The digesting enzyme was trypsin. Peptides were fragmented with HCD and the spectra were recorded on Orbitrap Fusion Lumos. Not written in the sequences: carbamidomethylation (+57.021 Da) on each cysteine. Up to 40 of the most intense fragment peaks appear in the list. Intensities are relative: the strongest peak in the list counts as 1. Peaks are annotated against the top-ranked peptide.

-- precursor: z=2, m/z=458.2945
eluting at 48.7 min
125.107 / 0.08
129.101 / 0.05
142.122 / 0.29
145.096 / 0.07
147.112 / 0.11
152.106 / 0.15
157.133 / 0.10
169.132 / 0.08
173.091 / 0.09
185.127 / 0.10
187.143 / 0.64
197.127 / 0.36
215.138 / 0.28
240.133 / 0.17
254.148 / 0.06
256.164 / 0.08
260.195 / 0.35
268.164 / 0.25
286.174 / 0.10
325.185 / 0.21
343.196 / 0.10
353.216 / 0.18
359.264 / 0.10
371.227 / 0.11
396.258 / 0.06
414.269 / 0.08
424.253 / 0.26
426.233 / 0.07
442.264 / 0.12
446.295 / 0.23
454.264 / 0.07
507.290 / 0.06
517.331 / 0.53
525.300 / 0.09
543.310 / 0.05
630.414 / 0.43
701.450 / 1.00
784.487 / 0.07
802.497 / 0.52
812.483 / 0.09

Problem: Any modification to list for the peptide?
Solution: The answer is no.

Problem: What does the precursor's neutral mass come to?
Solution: The calculation (m/z − 1.00728) × 2 returns 914.574 Da.

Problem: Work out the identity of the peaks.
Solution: 147.11 (y1) | 260.20 (y2) | 359.26 (y3) | 446.30 (y4) | 517.33 (y5) | 630.41 (y6) | 701.45 (y7) | 802.50 (y8) | 215.14 (b2) | 286.17 (b3) | 129.10 (y1-18) | 784.49 (y8-18) | 197.13 (b2-18) | 268.16 (b3-18) | 187.14 (a2) | 145.10 (TA-28 internal) | 157.13 (AL-28 internal) | 173.09 (TA internal) | 185.13 (AL internal) | 256.16 (ALA internal) | 343.20 (ALAS internal) | 371.23 (LASV internal)

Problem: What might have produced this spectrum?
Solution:
* LTALASVLK, probability 0.99

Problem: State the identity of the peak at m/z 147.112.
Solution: It is y1 at m/z 147.112: the last residue (K), charge 1+.

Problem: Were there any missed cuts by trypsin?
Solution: Zero missed sites.

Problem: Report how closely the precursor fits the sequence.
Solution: Using the theoretical m/z of 458.2973, one obtains an error of -6.1 ppm.